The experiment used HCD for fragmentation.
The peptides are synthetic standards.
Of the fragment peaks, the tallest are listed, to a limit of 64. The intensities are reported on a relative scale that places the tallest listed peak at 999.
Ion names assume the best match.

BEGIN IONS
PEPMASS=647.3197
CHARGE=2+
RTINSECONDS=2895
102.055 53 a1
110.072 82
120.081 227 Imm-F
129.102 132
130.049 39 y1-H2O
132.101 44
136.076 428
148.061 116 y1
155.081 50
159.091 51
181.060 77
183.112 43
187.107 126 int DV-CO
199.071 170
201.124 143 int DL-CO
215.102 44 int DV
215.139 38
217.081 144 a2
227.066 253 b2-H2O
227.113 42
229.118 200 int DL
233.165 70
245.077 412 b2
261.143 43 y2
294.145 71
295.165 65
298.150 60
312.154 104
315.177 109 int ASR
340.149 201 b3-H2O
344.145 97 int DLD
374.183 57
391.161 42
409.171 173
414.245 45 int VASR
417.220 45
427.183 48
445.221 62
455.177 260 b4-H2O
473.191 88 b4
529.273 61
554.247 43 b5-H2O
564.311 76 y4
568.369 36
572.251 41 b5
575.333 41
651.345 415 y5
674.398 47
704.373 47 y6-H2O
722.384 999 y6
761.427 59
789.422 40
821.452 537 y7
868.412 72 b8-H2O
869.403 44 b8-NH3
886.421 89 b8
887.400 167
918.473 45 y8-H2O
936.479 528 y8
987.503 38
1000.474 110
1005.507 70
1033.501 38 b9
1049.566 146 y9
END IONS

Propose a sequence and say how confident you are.
EDLDVASRFLE - 99%

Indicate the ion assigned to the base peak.
mz=722.384; ion=y6; description=the last 6 residues (ASRFLE), charge 1+

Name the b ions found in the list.
b2, b4, b5, b8 and b9.

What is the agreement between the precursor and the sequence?
The calculated m/z comes out at 647.3197, for an error of 0.0 ppm.